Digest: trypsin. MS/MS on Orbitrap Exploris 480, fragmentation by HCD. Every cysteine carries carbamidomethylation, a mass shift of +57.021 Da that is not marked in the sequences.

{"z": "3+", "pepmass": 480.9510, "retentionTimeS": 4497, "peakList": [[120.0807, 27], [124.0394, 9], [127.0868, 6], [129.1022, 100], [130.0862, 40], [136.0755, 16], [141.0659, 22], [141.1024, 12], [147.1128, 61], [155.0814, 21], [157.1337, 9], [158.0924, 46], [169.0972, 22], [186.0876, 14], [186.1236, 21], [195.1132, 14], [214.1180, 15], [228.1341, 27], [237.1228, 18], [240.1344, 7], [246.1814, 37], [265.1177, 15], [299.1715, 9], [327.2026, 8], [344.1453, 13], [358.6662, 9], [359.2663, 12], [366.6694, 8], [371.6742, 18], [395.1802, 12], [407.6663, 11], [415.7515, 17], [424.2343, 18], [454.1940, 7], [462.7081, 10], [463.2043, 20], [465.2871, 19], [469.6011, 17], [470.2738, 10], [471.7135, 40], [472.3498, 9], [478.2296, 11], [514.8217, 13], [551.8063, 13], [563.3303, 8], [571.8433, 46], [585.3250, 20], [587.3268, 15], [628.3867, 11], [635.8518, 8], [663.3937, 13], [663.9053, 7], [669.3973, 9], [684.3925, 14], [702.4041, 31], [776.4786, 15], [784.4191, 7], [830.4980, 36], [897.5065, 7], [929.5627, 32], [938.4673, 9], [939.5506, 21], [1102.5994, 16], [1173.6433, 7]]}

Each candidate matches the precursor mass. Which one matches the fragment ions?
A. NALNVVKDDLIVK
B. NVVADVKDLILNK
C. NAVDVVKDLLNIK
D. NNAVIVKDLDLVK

A fits best.

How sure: near certain, 99%
Fragment matches: {"129.10": "y1-H2O", "147.11": "y1", "571.84": "y10++", "158.09": "a2", "130.09": "y1-NH3", "246.18": "y2", "830.50": "y7", "929.56": "y8", "702.40": "y6", "465.29": "y8++", "415.75": "y7++", "186.09": "b2", "684.39": "y6-H2O", "514.82": "y9++", "344.15": "int. DDL", "359.27": "y3", "628.39": "y11++", "472.35": "y4", "299.17": "b3", "563.33": "y10-NH3++", "327.20": "int. LNV", "663.91": "y12++"}